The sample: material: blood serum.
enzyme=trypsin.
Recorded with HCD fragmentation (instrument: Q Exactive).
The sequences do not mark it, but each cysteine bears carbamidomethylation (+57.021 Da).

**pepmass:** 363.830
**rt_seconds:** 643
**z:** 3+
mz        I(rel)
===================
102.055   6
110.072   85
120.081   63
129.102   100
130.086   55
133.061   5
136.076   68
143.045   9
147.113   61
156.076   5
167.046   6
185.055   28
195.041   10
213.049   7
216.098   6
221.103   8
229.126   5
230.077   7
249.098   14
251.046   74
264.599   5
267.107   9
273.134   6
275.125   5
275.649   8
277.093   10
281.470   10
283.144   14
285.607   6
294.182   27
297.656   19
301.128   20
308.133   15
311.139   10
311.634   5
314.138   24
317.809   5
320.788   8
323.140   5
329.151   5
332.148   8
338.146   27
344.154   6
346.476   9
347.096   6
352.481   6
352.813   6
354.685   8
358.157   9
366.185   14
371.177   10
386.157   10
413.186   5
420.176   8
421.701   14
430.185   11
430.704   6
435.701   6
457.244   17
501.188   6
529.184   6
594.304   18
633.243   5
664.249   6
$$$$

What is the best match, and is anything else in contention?
DNEHHYFK (confidence 0.99)

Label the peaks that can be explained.
102.06 is imm. E, 110.07 is imm. H, 120.08 is imm. F, 129.10 is y1-H2O, 130.09 is y1-NH3, 136.08 is imm. Y, 147.11 is y1, 213.05 is b2-NH3, 229.13 is y3++, 230.08 is b2, 249.10 is int EH-H2O, 267.11 is int EH, 273.13 is int HY-CO, 275.13 is int HH, 283.14 is int YF-CO, 294.18 is y2, 297.66 is y4++, 301.13 is int HY, 311.14 is int YF, 358.16 is p-NH3+++, 366.19 is y5++, 421.70 is y6-H2O++, 430.70 is y6++, 457.24 is y3, 594.30 is y4, 633.24 is b5

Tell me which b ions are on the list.
b2 and b5.

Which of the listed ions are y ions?
y1, y2, y3, y4, y5 and y6.

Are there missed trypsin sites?
No.

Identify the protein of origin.
C3/C5 convertase (LOC106602980, A0A1S3RH23), residues 439 to 446.